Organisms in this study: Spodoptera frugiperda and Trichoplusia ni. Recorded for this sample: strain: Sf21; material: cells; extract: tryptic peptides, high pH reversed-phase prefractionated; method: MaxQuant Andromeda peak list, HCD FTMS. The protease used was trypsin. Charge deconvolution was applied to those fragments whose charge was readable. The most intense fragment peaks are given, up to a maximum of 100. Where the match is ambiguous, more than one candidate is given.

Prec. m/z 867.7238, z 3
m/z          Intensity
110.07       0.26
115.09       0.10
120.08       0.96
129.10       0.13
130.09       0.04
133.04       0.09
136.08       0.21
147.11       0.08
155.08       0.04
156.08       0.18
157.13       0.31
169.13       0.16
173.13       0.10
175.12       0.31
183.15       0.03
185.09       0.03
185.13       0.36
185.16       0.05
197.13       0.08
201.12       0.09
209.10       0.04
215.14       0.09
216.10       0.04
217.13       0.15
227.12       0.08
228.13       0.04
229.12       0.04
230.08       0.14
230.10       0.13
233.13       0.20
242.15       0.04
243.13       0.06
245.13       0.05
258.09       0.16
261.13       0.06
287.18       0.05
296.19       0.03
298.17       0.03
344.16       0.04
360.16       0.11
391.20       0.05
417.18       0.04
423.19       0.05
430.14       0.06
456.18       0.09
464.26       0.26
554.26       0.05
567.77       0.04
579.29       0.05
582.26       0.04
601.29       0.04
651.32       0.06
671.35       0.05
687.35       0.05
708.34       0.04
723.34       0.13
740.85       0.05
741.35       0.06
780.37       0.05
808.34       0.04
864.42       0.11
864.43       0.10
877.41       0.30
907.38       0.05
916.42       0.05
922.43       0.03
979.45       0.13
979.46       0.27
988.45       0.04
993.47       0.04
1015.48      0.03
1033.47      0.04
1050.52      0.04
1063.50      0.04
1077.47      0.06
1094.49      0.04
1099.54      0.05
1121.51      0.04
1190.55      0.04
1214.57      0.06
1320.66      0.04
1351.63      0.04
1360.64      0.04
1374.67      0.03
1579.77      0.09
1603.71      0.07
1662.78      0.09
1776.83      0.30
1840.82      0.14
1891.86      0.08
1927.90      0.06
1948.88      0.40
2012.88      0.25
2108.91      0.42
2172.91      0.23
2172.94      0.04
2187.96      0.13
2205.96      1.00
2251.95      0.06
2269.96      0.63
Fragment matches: immonium F at 120.08 | immonium C(cam) at 133.04 | a2 at 157.13 | y1 at 175.12 | b2 at 185.13 | int. PC(+57.02)GD at 430.14 | y3 at 464.26 | y4 at 579.29 | y5 at 708.34 | y11++ at 740.85 | y11++ isotope at 741.35 | y6 at 864.43 | y7 at 979.46 | y8 at 1094.49 | y9-NH3 at 1190.55 | y10 at 1320.66 | y12 at 1579.77 | y13-CH4SO at 1662.78 | y14-CH4SO at 1776.83 | y14 at 1840.82 | y15-CH4SO at 1891.86 | y16-CH4SO at 1948.88 | y16 at 2012.88 | y17-CH4SO at 2108.91 | y17 at 2172.91 | y18-CH4SO at 2205.96 | y18-H2O at 2251.95 | y18 at 2269.96
Top hit: ALFPC(+57.02)GDNM(+15.99)VC(+57.02)IIDDREDVW(+3.99)R 85%
PTMs: carbamidomethylation on C5, oxidation on M9, carbamidomethylation on C11 and oxidation to kynurenine on W20; Formula: C109H169N31O37S3; Theoretical neutral mass: 2600.1458 Da; Explained intensity: 55%; Backbone bonds with an ion: 15 of 20; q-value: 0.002; Order taken from the database: A1-L2, G6-D7, N8-M9, V19-W20